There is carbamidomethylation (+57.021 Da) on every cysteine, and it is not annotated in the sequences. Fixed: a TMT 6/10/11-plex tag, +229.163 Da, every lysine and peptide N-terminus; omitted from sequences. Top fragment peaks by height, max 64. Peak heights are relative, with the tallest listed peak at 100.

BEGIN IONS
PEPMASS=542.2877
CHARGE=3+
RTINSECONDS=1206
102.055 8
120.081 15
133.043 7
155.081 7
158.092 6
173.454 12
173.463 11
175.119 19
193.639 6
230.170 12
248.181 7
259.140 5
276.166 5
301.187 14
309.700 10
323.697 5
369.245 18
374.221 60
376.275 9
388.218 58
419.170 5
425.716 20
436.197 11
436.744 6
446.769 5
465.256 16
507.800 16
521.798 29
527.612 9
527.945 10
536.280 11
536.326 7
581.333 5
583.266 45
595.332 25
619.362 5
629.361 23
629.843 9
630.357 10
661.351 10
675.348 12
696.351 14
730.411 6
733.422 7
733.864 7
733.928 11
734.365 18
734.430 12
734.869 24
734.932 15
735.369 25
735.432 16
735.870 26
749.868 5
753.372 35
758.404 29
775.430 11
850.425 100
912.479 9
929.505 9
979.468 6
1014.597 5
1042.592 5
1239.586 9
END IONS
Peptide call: RPYEPGIFCTR
Conf.: very strong
PTMs: only the fixed ones | Chemical formula: C70[13C]4H114N19[15N]O19S | Monoisotopic mass: 1623.8394 Da | Intensity explained: 60% | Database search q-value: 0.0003 | Protein: GLIPR1-like protein 2 (GLIPR1L2, Q4G1C9) | Location: 201-211 | Organism: Homo sapiens | Measured neutral mass: 1623.841 Da
Assigned peaks:
102.055: Imm-E
120.081: Imm-F
133.043: Imm-C(cam)
155.081: int. PG
158.092: y_1-17
175.119: y_1
193.639: b_1(2+)
230.170: whole tag
259.140: y_2-17
276.166: y_2
323.697: b_3(2+)
388.218: b_4(2+)
419.170: y_3-17
425.716: y_7(2+)
436.197: y_3
436.744: b_5(2+)
465.256: b_6(2+)
521.798: b_7(2+)
536.280: parent-18(3+)
583.266: y_4
595.332: b_8(2+)
629.361: b_3-17
675.348: b_9(2+)
696.351: y_5
753.372: y_6
758.404: b_4-17
775.430: b_4
850.425: y_7
912.479: b_6-17
929.505: b_6
979.468: y_8
1014.597: a_7
1042.592: b_7
1239.586: y_10

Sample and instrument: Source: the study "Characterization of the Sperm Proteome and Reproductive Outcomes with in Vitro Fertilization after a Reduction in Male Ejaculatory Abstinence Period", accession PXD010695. The origin of the sample is Homo sapiens. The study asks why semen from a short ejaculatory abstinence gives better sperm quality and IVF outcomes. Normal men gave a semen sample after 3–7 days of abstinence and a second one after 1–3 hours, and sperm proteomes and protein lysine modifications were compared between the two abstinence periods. Protease used: trypsin. Setup: Orbitrap Fusion, HCD.